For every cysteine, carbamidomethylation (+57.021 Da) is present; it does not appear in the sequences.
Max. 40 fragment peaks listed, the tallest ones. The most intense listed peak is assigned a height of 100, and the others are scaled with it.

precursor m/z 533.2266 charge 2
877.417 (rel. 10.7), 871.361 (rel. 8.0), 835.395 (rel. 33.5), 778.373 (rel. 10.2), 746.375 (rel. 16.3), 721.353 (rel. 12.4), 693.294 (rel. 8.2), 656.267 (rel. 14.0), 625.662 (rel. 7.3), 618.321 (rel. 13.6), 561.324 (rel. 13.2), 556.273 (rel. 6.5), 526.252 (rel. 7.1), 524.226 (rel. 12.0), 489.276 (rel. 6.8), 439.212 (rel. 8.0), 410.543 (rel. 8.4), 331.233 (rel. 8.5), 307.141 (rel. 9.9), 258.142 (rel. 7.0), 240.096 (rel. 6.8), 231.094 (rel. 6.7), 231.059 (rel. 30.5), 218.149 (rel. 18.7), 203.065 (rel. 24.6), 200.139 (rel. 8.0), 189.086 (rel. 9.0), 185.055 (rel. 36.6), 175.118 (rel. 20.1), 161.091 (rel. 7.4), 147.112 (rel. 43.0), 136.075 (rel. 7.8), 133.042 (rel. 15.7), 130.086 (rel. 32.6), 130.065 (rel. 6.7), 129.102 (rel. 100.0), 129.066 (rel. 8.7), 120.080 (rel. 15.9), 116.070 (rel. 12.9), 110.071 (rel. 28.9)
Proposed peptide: DDGGCTELAK (prob. 0.99)
Precursor error: -5.4 ppm
Matched intensity: 55%
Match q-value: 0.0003
Organism: Homo sapiens
Assigned peaks:
129.102 → y1-H2O
130.086 → y1-NH3
133.042 → imm C(cam)
147.112 → y1
200.139 → y2-H2O
203.065 → a2
218.149 → y2
231.059 → b2
331.233 → y3
524.226 → parent-H2O++
561.324 → y5
721.353 → y6
778.373 → y7
835.395 → y8

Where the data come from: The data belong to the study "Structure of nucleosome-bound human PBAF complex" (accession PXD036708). Sample organism: Homo sapiens. Structural study of the recombinant 13-subunit human PBAF chromatin remodeling complex bound to an in vitro acetylated nucleosome in the ADP-BeF3 state. Cross-linking mass spectrometry of the PBAF-nucleosome complex supported cryo-EM model building; the three runs are repeat injections of one cross-linked sample. The sample: strain: Expi293F; material: purified recombinant PBAF complex bound to acetylated nucleosome; treatment: DSS cross-linking with ADP-BeF3. The protein sample was treated with trypsin for digestion. Acquisition: HCD on Q Exactive.